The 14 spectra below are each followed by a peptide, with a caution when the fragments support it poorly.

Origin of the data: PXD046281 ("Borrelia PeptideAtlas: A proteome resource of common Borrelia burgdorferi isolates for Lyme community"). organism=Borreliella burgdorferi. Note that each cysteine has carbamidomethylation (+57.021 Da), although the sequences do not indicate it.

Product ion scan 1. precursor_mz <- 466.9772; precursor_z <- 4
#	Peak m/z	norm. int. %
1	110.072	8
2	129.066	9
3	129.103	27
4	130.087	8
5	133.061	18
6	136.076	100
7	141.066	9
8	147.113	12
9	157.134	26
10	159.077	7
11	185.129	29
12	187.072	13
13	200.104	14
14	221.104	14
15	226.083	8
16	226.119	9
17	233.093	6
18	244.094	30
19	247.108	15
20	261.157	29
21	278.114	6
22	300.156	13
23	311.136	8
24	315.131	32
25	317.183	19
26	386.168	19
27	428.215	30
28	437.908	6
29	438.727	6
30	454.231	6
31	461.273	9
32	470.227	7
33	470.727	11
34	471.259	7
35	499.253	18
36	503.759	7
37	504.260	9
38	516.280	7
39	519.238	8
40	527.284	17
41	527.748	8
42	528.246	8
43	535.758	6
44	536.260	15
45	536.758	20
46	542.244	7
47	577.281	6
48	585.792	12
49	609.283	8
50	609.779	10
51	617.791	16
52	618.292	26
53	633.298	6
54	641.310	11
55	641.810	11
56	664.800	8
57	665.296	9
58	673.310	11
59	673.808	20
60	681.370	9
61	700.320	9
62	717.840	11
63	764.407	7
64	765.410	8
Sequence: no confident match

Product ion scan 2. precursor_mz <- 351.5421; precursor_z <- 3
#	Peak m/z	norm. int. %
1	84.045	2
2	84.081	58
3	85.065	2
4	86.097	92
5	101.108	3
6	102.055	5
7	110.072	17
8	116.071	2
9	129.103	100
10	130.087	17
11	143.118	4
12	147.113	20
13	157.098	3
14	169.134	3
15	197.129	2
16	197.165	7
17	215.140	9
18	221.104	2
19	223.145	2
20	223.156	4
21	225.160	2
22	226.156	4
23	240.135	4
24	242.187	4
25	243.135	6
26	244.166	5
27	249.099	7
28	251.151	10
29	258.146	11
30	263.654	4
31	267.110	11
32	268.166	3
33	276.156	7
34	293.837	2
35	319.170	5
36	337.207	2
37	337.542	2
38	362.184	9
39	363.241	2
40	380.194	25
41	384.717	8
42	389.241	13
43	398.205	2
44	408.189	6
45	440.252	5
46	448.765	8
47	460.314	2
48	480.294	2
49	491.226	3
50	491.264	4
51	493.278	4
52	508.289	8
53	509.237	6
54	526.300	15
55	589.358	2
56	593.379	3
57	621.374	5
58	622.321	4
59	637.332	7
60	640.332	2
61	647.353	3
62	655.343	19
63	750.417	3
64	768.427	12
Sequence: (+42.01)-LKIEHLEK isolated at M+1
Conf.: high, 90%
Calculated mass: 1050.6073 Da
Peak labels:
y1-H2O: 129.103
immonium L/I: 86.097
immonium K-NH3: 84.081
IEH internal: 380.194
y1: 147.113
y5: 655.343
immonium H: 110.072
y1-NH3: 130.087
y4: 526.300
y3: 389.241
y6: 768.427
y2-H2O: 258.146
EH internal: 267.110
HL internal: 251.151
IE-CO internal: 215.140
IEH-H2O internal: 362.184
y6++: 384.717
y7++: 448.765
y4-H2O: 508.289
y2: 276.156
EH-H2O internal: 249.099
y5-H2O: 637.332
EHLE internal: 509.237
IE internal: 243.135
y7-NH3++: 440.252
immonium E: 102.055
y5-H2O++: 319.170
IEHL internal: 493.278
y4++: 263.654
KI internal: 242.187
HL-CO internal: 223.156
immonium K: 101.108
y6-H2O: 750.417
immonium E-H2O: 84.045

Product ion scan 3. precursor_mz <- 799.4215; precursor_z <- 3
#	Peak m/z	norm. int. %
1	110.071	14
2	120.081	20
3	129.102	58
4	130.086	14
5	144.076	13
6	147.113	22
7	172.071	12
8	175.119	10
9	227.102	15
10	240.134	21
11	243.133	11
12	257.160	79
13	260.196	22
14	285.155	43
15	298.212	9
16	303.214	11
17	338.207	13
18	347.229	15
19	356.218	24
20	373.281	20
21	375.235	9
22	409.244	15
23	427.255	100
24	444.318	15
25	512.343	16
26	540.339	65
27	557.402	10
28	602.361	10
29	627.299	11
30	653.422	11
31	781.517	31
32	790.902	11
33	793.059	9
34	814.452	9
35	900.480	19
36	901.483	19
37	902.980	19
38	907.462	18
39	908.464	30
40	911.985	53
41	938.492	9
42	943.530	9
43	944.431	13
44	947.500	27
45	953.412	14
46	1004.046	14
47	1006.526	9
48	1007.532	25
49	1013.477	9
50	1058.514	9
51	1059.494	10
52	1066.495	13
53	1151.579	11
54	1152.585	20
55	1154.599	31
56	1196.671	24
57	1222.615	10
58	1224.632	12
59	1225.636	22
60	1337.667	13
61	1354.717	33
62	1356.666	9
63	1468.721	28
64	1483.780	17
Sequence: unknown

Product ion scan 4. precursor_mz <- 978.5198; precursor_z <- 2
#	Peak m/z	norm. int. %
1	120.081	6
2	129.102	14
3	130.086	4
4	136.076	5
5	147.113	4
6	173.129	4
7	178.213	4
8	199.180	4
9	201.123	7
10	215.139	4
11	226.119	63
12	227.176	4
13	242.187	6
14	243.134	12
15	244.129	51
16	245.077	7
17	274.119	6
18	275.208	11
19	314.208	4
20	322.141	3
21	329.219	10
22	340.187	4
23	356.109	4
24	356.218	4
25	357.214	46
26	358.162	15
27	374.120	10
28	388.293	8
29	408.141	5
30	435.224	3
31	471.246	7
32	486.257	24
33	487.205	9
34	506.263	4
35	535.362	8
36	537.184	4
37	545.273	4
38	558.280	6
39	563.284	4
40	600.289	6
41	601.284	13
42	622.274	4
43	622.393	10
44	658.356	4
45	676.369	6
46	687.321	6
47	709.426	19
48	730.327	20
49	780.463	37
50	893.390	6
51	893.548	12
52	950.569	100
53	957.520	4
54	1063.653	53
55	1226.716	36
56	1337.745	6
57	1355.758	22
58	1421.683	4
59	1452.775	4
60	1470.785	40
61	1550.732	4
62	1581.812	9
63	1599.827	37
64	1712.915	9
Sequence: (+42.01)-SLLEDEYIGIASSFLKK isolated at M+1
Conf.: very high, 99%
Calculated mass: 1954.0299 Da
Peak labels:
y9: 950.569
y10: 1063.653
y13: 1470.785
y14: 1599.827
y7: 780.463
y11: 1226.716
y12: 1355.758
y6: 709.426
LED internal: 358.162
y1-H2O: 129.102
b5 M+1: 601.284
b2: 243.134
y8: 893.548
y2: 275.208
EDE internal: 374.120
y5: 622.393
y14-H2O: 1581.812
y15: 1712.915
LEDE internal: 487.205
y4: 535.362
y3: 388.293
ED internal: 245.077
LLED internal: 471.246
y12-H2O: 1337.745
immonium F: 120.081
LK internal: 242.187
b5: 600.289
immonium Y: 136.076
DEY internal: 408.141
y13-H2O: 1452.775
LL internal: 227.176
y1: 147.113
EDEY internal: 537.184
a2: 215.139
EDE-H2O internal: 356.109
y1-NH3: 130.086
b3: 356.218
LL-CO internal: 199.180
SSF internal: 322.141
SSFL internal: 435.224

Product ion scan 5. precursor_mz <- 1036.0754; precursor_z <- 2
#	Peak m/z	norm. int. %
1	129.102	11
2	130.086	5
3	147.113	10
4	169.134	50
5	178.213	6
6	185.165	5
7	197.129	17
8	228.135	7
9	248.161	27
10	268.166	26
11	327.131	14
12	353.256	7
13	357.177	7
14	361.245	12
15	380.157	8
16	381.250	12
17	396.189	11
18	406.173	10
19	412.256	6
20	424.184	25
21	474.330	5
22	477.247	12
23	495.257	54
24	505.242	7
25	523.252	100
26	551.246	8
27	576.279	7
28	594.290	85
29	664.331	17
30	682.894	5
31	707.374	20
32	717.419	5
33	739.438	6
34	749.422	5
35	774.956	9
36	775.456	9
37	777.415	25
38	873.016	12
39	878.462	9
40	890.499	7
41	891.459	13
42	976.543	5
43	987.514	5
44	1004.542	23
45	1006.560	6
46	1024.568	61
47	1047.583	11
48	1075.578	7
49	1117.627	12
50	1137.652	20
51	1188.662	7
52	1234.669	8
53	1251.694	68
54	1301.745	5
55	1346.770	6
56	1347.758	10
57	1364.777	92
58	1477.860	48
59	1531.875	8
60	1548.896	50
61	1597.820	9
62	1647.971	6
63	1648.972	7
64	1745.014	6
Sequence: no peptide assigned

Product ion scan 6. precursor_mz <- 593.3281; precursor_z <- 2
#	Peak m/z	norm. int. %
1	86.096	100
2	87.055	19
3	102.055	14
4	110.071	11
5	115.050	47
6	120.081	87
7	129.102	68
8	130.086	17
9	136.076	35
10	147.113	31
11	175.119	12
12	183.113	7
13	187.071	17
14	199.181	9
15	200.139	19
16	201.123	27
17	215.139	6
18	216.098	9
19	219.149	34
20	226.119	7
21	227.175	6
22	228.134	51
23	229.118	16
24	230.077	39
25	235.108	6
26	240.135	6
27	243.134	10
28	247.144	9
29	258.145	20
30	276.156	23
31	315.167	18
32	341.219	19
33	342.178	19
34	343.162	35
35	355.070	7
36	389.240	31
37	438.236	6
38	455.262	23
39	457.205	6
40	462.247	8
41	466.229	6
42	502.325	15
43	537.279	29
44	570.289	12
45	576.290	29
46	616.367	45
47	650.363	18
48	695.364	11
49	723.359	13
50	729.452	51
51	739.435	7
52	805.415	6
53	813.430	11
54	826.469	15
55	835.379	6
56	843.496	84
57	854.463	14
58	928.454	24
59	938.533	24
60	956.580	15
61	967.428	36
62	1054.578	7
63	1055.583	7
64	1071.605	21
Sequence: (+42.01)-ADLNINIIEK isolated at M+1
Conf.: high, 90%
Calculated mass: 1183.6449 Da
Peak labels:
immonium L/I: 86.096
y7: 843.496
y1-H2O: 129.102
y6: 729.452
y5: 616.367
DLN internal: 343.162
y3: 389.240
y1: 147.113
y2: 276.156
LNIN internal: 455.262
y9: 1071.605
y2-H2O: 258.145
LNI internal: 341.219
NIN internal: 342.178
immonium N: 87.055
y1-NH3: 130.086
y4: 502.325
y8: 956.580
y7-NH3: 826.469
immonium E: 102.055
y9-NH3 M+1: 1055.583
y9-NH3: 1054.578

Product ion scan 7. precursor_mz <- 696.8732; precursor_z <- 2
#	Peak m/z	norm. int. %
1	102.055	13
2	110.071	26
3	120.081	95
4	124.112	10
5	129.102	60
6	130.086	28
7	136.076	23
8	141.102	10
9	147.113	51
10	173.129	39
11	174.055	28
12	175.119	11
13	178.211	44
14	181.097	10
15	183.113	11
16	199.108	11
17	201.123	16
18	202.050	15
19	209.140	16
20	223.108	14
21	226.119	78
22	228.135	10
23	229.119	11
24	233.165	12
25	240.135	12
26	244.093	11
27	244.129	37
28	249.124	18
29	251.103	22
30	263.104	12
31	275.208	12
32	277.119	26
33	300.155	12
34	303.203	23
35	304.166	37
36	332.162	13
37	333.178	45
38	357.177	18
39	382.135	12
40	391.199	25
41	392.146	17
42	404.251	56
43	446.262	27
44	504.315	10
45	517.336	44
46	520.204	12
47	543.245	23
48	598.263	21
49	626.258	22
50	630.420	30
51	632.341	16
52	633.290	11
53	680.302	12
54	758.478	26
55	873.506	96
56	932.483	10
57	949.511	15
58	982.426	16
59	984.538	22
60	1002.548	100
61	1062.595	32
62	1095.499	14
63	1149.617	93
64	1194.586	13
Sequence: (+42.01)-SIFEDQILTGVK isolated at M+1
Conf.: very high, 99%
Calculated mass: 1390.7344 Da
Peak labels:
y9: 1002.548
y8: 873.506
immonium F: 120.081
y10: 1149.617
y1-H2O: 129.102
y4: 404.251
y1: 147.113
y5: 517.336
y6: 630.420
y1-NH3: 130.086
y7: 758.478
y3: 303.203
y9-H2O: 984.538
DQI internal: 357.177
FED internal: 392.146
a1: 102.055
FEDQ internal: 520.204

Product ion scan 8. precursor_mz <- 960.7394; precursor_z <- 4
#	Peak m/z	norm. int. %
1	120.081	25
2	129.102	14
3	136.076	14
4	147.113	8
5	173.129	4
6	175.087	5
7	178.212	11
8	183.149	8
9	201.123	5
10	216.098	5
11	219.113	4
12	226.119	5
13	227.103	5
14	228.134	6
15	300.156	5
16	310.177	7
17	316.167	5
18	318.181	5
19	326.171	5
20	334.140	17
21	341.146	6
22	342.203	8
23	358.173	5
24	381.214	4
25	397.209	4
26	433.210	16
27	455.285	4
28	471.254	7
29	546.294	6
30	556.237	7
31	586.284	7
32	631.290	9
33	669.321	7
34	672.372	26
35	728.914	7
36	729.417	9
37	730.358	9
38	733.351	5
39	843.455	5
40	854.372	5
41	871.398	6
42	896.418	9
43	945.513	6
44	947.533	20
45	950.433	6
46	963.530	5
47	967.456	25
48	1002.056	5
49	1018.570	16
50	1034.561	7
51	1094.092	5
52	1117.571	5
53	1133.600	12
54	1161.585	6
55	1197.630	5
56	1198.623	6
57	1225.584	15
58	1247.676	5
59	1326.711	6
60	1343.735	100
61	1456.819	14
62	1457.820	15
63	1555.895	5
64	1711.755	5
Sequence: no reliable match

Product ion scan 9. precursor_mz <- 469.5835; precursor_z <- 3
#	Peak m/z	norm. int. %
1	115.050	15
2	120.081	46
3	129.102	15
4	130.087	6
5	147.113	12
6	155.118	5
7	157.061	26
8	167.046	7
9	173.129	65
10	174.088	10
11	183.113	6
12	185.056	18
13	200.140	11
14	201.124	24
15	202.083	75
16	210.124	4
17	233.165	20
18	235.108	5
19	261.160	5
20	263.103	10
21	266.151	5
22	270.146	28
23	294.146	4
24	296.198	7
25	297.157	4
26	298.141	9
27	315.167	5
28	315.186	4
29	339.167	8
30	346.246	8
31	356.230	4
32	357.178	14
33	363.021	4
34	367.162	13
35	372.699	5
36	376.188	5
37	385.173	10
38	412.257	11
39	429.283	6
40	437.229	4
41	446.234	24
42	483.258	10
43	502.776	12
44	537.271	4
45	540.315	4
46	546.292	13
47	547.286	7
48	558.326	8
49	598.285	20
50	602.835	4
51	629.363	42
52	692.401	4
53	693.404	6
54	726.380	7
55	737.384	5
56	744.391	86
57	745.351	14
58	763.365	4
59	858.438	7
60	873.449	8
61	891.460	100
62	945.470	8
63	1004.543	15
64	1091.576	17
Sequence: no reliable match

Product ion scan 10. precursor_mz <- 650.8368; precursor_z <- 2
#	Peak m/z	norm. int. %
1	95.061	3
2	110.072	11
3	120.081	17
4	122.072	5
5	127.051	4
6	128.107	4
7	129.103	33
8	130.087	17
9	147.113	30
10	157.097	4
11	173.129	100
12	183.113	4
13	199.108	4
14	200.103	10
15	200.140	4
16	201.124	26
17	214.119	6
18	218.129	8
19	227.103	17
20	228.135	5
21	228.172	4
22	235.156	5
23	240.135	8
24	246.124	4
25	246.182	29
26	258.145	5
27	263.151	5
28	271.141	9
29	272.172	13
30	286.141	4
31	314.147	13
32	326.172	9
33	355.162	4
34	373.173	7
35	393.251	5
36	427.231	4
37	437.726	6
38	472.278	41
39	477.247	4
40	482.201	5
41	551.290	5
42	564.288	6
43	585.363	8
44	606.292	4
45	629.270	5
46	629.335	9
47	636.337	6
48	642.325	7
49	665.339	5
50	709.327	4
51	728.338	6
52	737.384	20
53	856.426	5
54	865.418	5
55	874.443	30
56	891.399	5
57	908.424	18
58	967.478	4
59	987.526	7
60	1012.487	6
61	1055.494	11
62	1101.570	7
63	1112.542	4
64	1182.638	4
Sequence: (+42.01)-GVN(+0.98)LHTNEFVK
Conf.: high, 85%
Other candidates: something else - very low, 15%
Calculated mass: 1299.6459 Da
Peak labels:
y1-H2O: 129.103
y1: 147.113
y7: 874.443
y2: 246.182
y6: 737.384
y1-NH3: 130.087
immonium F: 120.081
immonium H: 110.072
precursor-NH3++: 642.325
y8: 987.526
y7++: 437.726
y5: 636.337
y7-H2O: 856.426
y3: 393.251
HTNE internal: 482.201
a3: 286.141
b2: 199.108
y2-H2O: 228.172

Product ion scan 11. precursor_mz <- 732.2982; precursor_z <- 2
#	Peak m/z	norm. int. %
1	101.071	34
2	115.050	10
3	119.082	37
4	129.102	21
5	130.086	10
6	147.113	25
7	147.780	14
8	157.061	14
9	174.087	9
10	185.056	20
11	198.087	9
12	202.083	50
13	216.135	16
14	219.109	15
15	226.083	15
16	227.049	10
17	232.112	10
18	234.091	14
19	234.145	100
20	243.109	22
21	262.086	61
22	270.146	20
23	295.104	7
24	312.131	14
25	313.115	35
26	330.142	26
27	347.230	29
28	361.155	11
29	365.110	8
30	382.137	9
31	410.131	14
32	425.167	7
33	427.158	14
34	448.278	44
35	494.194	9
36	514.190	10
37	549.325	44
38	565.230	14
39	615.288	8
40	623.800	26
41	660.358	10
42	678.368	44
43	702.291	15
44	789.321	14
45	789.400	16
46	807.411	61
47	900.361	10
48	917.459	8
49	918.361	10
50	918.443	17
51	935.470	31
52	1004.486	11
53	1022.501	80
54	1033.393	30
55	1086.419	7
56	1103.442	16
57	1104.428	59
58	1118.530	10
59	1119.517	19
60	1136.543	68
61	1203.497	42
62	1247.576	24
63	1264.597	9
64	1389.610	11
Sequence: none found

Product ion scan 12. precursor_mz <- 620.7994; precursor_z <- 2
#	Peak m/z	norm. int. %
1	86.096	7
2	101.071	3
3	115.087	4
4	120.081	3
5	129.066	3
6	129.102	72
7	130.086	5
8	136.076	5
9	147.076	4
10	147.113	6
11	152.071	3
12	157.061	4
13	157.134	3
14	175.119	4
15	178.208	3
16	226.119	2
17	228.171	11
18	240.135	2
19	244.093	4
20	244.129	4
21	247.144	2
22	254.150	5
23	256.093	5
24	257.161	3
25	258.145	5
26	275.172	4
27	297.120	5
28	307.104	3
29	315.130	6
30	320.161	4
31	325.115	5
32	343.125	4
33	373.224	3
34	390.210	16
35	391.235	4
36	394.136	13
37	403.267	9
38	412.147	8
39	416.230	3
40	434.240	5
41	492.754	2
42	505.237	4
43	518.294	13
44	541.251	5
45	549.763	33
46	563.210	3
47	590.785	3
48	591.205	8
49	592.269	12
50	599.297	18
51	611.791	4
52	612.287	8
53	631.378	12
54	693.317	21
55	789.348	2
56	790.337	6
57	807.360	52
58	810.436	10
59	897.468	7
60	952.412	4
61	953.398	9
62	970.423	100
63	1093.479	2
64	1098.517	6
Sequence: (+42.01)-VKYNTSDSQR isolated at M+1
Conf.: high, 90%
Calculated mass: 1238.5891 Da
Peak labels:
y8: 970.423
y7: 807.360
y9++: 549.763
y6: 693.317
y3: 390.210
y5: 592.269
y8-NH3: 953.398
precursor-NH3++ M+1: 612.287
y9: 1098.517
y7-NH3: 790.337
y9-NH3++: 541.251
immonium Y: 136.076
y1: 175.119
y8-H2O: 952.412
y4: 505.237
precursor-NH3++: 611.791
immonium Q: 101.071
y7-H2O: 789.348

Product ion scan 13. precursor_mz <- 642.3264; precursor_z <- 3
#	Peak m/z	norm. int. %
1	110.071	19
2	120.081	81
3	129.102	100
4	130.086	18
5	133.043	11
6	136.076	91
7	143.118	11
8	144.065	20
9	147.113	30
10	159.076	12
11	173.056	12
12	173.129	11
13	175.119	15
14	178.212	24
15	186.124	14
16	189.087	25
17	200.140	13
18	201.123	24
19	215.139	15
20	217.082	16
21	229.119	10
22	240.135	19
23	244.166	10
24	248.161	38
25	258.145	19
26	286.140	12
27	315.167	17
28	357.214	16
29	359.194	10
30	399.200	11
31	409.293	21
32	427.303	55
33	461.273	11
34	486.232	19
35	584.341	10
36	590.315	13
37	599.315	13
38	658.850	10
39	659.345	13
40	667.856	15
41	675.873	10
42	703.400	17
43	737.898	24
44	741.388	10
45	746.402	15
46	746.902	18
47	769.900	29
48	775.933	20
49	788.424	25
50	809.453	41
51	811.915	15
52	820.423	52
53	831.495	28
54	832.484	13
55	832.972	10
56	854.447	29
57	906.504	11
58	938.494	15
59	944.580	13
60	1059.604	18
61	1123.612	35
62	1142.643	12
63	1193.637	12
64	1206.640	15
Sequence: N(+0.98)GITGFQM(+15.99)DIKIENVTK
Conf.: very high, 99%
Calculated mass: 1923.9612 Da
Peak labels:
y1-H2O: 129.102
immonium F: 120.081
y14++: 820.423
y2: 248.161
y1: 147.113
y13++: 769.900
y7: 831.495
y14-CH4SO++: 788.424
y13-CH4SO++: 737.898
a3: 258.145
y9: 1059.604
y1-NH3: 130.086
y6: 703.400
NVT internal: 315.167
DIK internal: 357.214
y11++: 667.856
y14-NH3++: 811.915
y10: 1206.640
y5: 590.315
y8: 944.580
y11-H2O++ M+1: 659.345
y7 M+1: 832.484
y10-CH4SO: 1142.643
b3: 286.140
b2: 173.056
y4: 461.273
y11-H2O++: 658.850
y12++: 741.388

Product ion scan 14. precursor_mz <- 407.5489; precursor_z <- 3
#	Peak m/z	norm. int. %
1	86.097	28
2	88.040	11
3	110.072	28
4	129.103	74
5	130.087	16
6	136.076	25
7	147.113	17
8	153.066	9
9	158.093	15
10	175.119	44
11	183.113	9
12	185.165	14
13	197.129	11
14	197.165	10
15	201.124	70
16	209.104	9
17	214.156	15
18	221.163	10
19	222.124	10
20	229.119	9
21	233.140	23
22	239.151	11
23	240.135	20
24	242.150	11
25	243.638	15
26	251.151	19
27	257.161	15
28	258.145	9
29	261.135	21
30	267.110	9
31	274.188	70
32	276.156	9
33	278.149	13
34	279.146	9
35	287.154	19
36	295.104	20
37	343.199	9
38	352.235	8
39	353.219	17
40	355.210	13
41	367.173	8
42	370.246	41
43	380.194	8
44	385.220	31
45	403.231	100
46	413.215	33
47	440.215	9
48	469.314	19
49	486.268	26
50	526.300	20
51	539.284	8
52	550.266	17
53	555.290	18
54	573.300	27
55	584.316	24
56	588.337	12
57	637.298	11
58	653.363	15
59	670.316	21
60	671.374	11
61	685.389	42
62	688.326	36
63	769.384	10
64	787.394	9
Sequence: KQLVDSM(+15.99)EVR
Conf.: very high, 99%
Calculated mass: 1219.6231 Da
Peak labels:
y3: 403.231
y2: 274.188
y1: 175.119
b3: 370.246
y6-CH4SO: 688.326
y3-H2O: 385.220
immonium L/I: 86.097
y5-CH4SO: 573.300
y4-CH4SO: 486.268
b2-NH3: 240.135
b4: 469.314
b3-NH3: 353.219
y4: 550.266
b6-H2O: 653.363
b2: 257.161
y1-NH3: 158.093
y5: 637.298
immonium D: 88.040
b6: 671.374
b2-H2O: 239.151
y7-CH4SO: 787.394
b3-H2O: 352.235